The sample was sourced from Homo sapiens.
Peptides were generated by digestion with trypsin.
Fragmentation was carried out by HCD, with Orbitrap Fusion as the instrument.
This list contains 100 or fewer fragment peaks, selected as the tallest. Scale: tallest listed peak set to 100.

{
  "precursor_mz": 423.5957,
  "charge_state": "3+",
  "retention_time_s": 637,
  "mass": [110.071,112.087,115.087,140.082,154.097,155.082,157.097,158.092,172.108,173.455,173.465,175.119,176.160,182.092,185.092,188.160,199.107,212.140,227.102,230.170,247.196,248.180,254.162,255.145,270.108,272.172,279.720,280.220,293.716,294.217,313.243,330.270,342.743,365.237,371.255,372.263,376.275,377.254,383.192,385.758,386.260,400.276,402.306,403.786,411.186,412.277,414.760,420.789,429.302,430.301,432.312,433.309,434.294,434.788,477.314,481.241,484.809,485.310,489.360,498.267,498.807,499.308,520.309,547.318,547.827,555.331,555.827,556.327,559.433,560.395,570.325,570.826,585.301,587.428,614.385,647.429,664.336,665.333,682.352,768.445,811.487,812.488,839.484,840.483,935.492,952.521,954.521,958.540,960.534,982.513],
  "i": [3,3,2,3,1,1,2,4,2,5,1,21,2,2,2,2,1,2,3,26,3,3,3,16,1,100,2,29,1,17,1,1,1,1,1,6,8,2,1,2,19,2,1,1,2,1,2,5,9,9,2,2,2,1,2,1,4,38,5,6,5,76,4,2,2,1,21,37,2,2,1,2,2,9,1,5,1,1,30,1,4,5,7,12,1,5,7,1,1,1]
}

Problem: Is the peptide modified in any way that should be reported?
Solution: Yes, report a TMT 6/10/11-plex tag on the N-terminus and a TMT 6/10/11-plex tag on K1.

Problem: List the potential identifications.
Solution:
1. (+229.16)-K(+229.16)PSPEPR, 99%

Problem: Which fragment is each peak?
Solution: R-NH3 immonium at 112.087 | internal-PS-CO at 157.097 | y1-NH3 at 158.092 | y1 at 175.119 | internal-PS at 185.092 | internal-PE-CO at 199.107 | internal-PE at 227.102 | cleaved tag at 230.170 | y2-H2O at 254.162 | y2-NH3 at 255.145 | y2 at 272.172 | b1^2 at 294.217 | b2^2 at 342.743 | b3-H2O^2 at 377.254 | b3^2 at 386.260 | internal-PSPE at 411.186 | b4^2 at 434.788 | y4-NH3 at 481.241 | y4 at 498.267 | b5^2 at 499.308 | a1 at 559.433 | y5 at 585.301 | b1 at 587.428 | y6-H2O at 664.336 | y6 at 682.352

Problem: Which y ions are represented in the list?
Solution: y1, y2, y4, y5 and y6.